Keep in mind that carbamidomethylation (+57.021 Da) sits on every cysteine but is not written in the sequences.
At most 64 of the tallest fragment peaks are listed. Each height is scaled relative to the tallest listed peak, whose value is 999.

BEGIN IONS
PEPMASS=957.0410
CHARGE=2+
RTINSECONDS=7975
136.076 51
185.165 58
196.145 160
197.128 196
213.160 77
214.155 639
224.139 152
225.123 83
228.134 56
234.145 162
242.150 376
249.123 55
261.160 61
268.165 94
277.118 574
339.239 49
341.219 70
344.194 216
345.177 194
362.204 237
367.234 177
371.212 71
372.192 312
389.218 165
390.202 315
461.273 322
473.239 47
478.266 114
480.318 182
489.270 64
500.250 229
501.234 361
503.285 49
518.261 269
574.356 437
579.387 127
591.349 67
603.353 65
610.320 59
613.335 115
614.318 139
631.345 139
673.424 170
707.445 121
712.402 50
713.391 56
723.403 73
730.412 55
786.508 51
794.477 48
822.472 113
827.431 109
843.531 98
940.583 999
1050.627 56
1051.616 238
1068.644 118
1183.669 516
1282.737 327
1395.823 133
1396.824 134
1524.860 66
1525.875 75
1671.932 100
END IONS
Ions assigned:
ion	m/z
y2	234.145
y3	362.204
y4	461.273
y5	574.356
y6	673.424
y7	786.508
y8	843.531
y9	940.583
y10	1068.644
y11	1183.669
y12	1282.737
y13	1395.823
y14	1524.860
y15	1671.932
b2	242.150
b3	389.218
b4	518.261
b5	631.345
b6	730.412
y3-H2O	344.194
y3-NH3	345.177
y10-H2O	1050.627
y10-NH3	1051.616
b2-H2O	224.139
b2-NH3	225.123
b3-H2O	371.212
b3-NH3	372.192
b4-H2O	500.250
b4-NH3	501.234
b5-H2O	613.335
b5-NH3	614.318
b6-H2O	712.402
b6-NH3	713.391
b7-H2O	827.431
a2	214.155
a5	603.353
internal LV-CO	185.165
internal LV	213.160
internal VQ	228.134
internal FE-CO	249.123
internal IF	261.160
internal PGL	268.165
internal FE	277.118
internal LVQ	341.219
internal PGLV	367.234
internal IFE	390.202
internal PGLVL	480.318
internal FELV	489.270
internal IFEL	503.285
internal PGLVLV	579.387
y13+i	1396.824
y14+i	1525.875
Candidate peptides:
#1 QIFELVDQPGLVLVQSK	99%
Mods: none; Theoretical neutral mass: 1912.0670 Da; Mass error: +0.3 ppm; Explained intensity: 90%; Backbone bonds with an ion: 14 of 16; Source protein: PurE domain-containing protein (paics, A0A8C4F1X2); Position in protein: 620-636; Neutral mass: 1912.067 Da; Stretches of unproven order: Q1-I2, S16-K17

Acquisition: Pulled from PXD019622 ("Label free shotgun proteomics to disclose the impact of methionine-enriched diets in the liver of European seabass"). Sample: Dicentrarchus labrax. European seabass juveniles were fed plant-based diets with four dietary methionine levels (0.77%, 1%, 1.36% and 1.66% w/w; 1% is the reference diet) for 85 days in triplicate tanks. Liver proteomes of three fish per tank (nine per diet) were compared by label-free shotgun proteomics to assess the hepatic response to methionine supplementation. Protein cleavage by trypsin. Spectrometer: Q Exactive.